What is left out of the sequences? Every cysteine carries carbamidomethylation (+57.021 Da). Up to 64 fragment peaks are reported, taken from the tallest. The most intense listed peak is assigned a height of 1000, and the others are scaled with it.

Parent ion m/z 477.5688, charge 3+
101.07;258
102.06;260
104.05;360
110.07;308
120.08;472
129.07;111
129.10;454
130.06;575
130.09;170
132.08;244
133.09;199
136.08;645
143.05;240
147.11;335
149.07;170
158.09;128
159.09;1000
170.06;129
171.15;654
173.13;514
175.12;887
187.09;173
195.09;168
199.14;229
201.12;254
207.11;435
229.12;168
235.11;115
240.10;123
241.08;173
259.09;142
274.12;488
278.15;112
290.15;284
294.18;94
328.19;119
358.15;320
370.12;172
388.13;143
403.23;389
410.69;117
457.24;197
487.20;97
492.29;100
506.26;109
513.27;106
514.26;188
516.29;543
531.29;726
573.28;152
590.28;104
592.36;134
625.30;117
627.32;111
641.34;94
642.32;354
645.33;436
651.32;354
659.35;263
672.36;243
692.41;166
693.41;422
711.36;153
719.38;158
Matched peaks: imm W at 159.09, y1 at 175.12, y4 at 531.29, a2 at 171.15, y3 at 403.23, y5-NH3 at 642.32, y2 at 290.15, y5 at 659.35, imm E at 102.06, imm Q at 101.07, b2 at 199.14, y4-NH3 at 514.26, internal EEE-H2O at 370.12, internal EEE at 388.13, y1-NH3 at 158.09, b3 at 328.19, y4-H2O at 513.27, internal VEEE at 487.20, y5-H2O at 641.34
Possible sequences:
#1 VVEEEWQQIDR (prob. 99%)
Mods: none; Monoisotopic mass: 1429.6838 Da; Precursor error: +0.6 ppm; Explained intensity: 36%; Backbone bonds with an ion: 7 of 10; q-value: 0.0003; Source protein: Lamina-associated polypeptide 2, isoforms alpha/zeta (Tmpo, Q61033); Residues the ladder does not order: E4-W6
Probable second peptide in the scan: SLEKDVLEGGNLR, charge 3, m/z 477.26; its peaks: b2 at 201.12, y5 at 516.29, b5 at 573.28, y6 at 645.33, b6 at 672.36

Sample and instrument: Organism: Mus musculus. Recorded for this sample: strain: Pkd1 flox/flox; Pax8rtTA; TetOCre; material: primary kidney cell culture; extract: anti-Anks3 immunoprecipitate, 75 kDa gel band. Enzymatic digestion was performed using trypsin. The spectra were recorded on Q Exactive Plus.